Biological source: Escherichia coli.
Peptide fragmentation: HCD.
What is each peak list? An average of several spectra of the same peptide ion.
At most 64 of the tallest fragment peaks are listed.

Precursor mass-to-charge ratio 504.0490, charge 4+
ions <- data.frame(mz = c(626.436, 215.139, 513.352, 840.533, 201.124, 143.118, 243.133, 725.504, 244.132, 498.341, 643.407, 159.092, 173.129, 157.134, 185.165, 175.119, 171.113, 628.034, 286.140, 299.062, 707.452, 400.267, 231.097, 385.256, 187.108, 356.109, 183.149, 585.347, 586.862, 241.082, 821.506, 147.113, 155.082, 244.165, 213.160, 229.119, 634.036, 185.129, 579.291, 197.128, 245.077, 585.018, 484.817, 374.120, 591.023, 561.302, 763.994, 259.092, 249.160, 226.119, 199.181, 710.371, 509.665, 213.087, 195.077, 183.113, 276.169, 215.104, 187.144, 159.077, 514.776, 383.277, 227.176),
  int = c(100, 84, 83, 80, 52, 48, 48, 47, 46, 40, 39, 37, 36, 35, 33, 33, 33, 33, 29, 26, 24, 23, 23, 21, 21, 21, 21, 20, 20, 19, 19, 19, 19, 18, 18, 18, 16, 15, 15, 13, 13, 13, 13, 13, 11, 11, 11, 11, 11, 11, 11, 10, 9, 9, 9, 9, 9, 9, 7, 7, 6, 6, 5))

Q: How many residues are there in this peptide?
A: 17 residues long.

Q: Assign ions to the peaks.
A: [(147.113, "y1"), (244.165, "y2"), (400.267, "y3"), (513.352, "y4"), (626.436, "y5"), (725.504, "y6"), (840.533, "y7"), (484.817, "y8++"), (586.862, "y10++"), (643.407, "y11++"), (707.452, "y12++"), (763.994, "y13++"), (509.665, "y13+++"), (821.506, "y14++"), (591.023, "y15+++"), (634.036, "y16+++"), (243.133, "b2"), (710.371, "b6-H2O"), (215.139, "a2"), (143.118, "internal LG-CO"), (171.113, "internal LG"), (185.165, "internal VL-CO"), (187.108, "internal DV-CO"), (199.181, "internal LI-CO"), (201.124, "internal DL-CO"), (213.160, "internal VL"), (215.104, "internal DV"), (227.176, "internal LI"), (229.119, "internal DL"), (231.097, "internal EE-CO"), (241.082, "internal EE-H2O"), (244.132, "internal KD"), (245.077, "internal ED"), (259.092, "internal EE"), (276.169, "internal FK"), (356.109, "internal EED-H2O"), (374.120, "internal EED"), (383.277, "internal LIR")]

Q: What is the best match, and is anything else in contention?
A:
* IEEDLKLGFKDVLIRPK (confidence 99%)

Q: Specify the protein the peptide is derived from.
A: GMP reductase (guaC, P60560), residues 3 to 19.

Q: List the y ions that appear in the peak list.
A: y1, y2, y3, y4, y5, y6, y7, y8, y10, y11, y12, y13, y14, y15 and y16.

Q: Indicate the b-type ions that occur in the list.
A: b2.